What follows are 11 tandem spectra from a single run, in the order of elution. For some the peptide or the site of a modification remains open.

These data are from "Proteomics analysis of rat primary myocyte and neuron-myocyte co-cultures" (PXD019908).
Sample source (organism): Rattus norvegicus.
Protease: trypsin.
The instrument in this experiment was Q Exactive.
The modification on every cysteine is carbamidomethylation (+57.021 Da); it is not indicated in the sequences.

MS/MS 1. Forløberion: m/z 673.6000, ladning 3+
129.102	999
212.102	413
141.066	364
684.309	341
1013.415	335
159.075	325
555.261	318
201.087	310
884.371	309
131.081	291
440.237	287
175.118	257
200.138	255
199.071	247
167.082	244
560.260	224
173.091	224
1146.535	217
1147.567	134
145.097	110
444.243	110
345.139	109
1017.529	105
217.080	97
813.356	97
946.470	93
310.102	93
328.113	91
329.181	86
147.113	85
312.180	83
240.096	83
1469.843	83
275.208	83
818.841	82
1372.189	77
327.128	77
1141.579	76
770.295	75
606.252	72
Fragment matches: none
ID: unidentified
Precursor neutral mass: 2017.778 Da

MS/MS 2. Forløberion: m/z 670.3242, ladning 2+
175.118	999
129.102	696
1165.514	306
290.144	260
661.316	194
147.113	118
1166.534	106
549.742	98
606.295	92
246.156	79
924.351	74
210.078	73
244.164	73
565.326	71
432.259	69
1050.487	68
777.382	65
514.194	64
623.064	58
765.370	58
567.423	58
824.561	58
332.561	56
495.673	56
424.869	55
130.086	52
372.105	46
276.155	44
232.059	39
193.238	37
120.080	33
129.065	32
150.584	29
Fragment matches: none
ID: no reliable match
Precursor neutral mass: 1338.634 Da

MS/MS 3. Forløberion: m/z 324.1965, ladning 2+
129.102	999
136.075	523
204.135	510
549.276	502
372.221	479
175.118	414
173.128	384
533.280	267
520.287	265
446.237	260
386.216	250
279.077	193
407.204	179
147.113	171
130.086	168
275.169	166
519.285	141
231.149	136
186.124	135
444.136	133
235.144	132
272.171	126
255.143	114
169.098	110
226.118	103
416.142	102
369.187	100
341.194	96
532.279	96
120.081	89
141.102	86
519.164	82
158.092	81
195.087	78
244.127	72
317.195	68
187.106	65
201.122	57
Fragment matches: none
ID: not identified
Precursor neutral mass: 646.378 Da

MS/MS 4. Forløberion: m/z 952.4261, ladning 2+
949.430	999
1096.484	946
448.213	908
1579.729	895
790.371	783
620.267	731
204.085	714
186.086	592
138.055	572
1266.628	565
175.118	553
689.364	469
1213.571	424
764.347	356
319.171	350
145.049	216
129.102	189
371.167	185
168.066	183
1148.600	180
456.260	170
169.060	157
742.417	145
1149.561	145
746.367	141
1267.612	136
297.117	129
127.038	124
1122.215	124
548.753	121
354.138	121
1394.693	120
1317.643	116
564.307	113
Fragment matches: none
ID: no reliable match
Precursor neutral mass: 1902.838 Da

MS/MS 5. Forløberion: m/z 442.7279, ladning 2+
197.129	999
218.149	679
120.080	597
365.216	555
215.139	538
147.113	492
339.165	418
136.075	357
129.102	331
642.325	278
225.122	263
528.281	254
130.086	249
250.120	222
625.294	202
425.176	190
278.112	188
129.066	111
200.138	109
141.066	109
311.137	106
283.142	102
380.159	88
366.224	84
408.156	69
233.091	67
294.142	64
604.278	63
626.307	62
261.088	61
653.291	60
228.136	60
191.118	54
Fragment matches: 147.113 -> y_1 +K, 218.149 -> y_2 +A, 365.216 -> y_3 +F, 528.281 -> y_4 +Y, 642.325 -> y_5 +N, 129.102 -> y_1-H2O, 130.086 -> y_1-NH3, 200.138 -> y_2-H2O, 625.294 -> y_5-NH3, 225.122 -> b_2-H2O, 339.165 -> b_3-H2O, 215.139 -> a_2, 228.136 -> internal LN, 250.120 -> internal NY-CO, 278.112 -> internal NY, 283.142 -> internal YF-CO, 311.137 -> internal YF, 120.080 -> immonium F, 136.075 -> immonium Y
ID: ELNYFAK
P(correct): 95%
Competing matches: none close
Protein's organism: Rattus norvegicus
Precursor neutral mass: 883.441 Da

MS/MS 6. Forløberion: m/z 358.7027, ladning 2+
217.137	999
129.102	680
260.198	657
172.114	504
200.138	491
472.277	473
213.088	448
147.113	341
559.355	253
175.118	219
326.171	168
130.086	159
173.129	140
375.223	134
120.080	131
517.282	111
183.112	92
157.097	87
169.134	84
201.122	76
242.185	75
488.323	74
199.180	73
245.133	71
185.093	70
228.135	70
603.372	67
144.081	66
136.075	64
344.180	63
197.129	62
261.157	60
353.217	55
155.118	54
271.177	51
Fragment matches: none
ID: not identified
Precursor neutral mass: 715.391 Da

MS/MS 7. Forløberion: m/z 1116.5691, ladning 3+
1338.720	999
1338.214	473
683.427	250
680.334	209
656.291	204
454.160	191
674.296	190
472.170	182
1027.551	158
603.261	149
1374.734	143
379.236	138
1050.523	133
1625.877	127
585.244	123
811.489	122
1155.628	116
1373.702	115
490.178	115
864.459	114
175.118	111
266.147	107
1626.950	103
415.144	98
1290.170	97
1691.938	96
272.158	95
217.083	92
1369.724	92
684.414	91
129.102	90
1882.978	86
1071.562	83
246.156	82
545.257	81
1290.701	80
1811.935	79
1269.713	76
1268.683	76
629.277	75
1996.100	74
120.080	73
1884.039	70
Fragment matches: none
ID: none found
Precursor neutral mass: 3346.685 Da

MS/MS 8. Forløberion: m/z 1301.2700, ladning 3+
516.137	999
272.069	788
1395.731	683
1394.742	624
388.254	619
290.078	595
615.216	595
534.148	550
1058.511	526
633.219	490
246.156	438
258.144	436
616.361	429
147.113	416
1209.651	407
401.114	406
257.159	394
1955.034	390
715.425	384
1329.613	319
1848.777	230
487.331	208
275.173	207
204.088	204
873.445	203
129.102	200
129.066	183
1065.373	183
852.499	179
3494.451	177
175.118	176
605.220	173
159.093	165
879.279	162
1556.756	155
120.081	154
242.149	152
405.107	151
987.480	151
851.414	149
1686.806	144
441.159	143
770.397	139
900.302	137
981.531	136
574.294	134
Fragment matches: none
ID: unassigned
Precursor neutral mass: 3900.788 Da

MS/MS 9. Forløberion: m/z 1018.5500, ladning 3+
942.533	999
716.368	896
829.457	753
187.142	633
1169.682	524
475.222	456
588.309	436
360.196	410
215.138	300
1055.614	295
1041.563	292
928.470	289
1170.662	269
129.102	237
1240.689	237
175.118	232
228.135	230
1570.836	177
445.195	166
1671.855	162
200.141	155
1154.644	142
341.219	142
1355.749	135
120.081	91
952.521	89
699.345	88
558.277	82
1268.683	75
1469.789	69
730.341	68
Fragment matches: none
ID: unknown
Precursor neutral mass: 3052.628 Da

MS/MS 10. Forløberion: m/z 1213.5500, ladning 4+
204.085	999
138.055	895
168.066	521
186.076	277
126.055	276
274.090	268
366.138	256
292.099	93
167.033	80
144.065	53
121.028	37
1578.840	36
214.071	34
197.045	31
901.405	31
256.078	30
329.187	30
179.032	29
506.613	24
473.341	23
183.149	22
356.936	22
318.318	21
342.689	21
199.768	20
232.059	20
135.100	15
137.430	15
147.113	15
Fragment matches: none
ID: unidentified
Precursor neutral mass: 4850.171 Da

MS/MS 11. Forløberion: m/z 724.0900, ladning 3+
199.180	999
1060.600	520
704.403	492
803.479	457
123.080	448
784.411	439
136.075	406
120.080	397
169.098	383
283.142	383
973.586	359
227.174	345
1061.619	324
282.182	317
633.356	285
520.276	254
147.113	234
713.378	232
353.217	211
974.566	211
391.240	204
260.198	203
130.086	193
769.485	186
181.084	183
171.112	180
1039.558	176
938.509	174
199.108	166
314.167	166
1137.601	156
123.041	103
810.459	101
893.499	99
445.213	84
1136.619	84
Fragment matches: none
ID: none found
Precursor neutral mass: 2169.248 Da